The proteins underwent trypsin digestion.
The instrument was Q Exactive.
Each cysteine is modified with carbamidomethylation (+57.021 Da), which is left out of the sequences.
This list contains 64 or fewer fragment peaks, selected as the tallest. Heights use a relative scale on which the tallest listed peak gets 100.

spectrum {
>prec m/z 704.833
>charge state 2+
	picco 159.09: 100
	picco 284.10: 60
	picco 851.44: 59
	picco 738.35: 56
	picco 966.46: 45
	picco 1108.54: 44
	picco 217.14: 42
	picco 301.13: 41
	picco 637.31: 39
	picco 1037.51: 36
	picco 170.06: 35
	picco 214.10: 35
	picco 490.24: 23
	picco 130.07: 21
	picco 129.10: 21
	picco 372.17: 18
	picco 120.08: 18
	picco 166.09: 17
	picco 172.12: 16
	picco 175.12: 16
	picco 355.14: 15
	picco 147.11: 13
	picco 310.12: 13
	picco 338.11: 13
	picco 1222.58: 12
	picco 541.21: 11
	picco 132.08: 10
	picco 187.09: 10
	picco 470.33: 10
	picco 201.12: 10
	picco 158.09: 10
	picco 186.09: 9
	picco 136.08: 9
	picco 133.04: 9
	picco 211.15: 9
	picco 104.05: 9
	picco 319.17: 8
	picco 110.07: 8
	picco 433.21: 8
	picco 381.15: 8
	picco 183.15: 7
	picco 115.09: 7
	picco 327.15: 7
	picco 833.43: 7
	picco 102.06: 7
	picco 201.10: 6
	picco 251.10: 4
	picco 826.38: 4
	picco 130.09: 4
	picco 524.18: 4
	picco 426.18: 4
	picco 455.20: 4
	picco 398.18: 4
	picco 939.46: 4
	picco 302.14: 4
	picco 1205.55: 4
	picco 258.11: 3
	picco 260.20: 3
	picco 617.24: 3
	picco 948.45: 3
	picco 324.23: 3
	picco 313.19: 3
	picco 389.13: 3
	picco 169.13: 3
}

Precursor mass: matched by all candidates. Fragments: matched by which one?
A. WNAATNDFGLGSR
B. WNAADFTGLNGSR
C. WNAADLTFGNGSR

C, WNAADLTFGNGSR. Per candidate, the matched b and y ions number 9 for A, 10 for B and 13 for C.

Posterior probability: 99%
Peak labels: 120.08 -> immonium F, 158.09 -> y1-NH3, 159.09 -> immonium W, 175.12 -> y1, 186.09 -> internal-NA, 258.11 -> internal-AAD, 284.10 -> b2-NH3, 301.13 -> b2, 319.17 -> y3, 355.14 -> b3-NH3, 372.17 -> b3, 426.18 -> b4-NH3, 433.21 -> y4, 490.24 -> y5, 541.21 -> b5-NH3, 637.31 -> y6, 738.35 -> y7, 833.43 -> y8-H2O, 851.44 -> y8, 948.45 -> y9-H2O, 966.46 -> y9, 1037.51 -> y10, 1108.54 -> y11, 1205.55 -> y12-NH3, 1222.58 -> y12